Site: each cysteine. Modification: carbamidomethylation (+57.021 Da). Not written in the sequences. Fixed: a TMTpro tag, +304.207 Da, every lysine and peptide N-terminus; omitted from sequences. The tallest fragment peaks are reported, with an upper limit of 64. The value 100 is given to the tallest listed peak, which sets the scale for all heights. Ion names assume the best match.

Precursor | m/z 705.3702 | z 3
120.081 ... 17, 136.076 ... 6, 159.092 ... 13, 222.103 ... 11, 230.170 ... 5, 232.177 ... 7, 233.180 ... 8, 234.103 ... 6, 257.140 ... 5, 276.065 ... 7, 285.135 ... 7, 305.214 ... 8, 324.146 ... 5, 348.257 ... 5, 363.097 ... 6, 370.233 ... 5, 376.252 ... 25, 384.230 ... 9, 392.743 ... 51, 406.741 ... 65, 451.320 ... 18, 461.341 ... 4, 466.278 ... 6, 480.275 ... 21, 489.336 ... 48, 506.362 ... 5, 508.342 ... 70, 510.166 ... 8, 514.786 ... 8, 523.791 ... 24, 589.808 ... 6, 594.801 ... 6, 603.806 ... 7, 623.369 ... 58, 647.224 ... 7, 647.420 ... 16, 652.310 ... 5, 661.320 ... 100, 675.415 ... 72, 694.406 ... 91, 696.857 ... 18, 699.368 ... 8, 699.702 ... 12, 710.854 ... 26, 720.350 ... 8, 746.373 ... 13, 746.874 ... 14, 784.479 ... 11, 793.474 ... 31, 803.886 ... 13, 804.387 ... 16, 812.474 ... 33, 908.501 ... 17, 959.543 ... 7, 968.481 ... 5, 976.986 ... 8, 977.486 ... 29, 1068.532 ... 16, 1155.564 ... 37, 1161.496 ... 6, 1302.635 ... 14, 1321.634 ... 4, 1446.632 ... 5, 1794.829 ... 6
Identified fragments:
ion	m/z
b8²⁺	661.320
y4	694.406
b3	675.415
y2	508.342
b4²⁺	406.741
y3	623.369
b2	489.336
y8	1155.564
b4	812.474
y5	793.474
b9²⁺	710.854
b1	376.252
b6²⁺	523.791
b5²⁺	480.275
y1	451.320
y6	908.501
F immonium	120.081
y7	1068.532
a3	647.420
y11-H2O²⁺	804.387
b10²⁺ M+1	746.874
y9	1302.635
W immonium	159.092
b10²⁺	746.373
b11²⁺	803.886
precursor-NH3³⁺	699.702
a4	784.479
b6-H2O²⁺	514.786
cleaved tag	305.214
internal-FSCD	510.166
precursor-H2O³⁺	699.368
y10²⁺	720.350
internal-HF	285.135
b7²⁺	603.806
internal-CD	276.065
b5	959.543
b7-H2O²⁺	594.801
internal-SCD	363.097
b8-H2O²⁺	652.310
a1	348.257
internal-WH	324.146
internal-HF-CO	257.140
a2	461.341
b8	1321.634
Match: ALWHFSCDVADGK
Estimated confidence: 0.99
Could also be: none
Modified residues: only the fixed ones | Calculated monoisotopic mass: 2113.0912 Da | Precursor error: -1.1 ppm | Intensity explained: 83% | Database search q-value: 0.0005 | Source protein: Glycogen debranching enzyme (Agl, F8VPN4) | Residues: 253-265 | Organism: Mus musculus | Precursor neutral mass: 2113.089 Da

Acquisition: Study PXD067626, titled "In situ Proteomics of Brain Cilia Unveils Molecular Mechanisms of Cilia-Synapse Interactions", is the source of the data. Sampled organism(s): Mus musculus. Sample details: extract: streptavidin-enriched biotinylated proteins; fraction: fraction 8. Digestion enzyme: trypsin. Fragmented by HCD.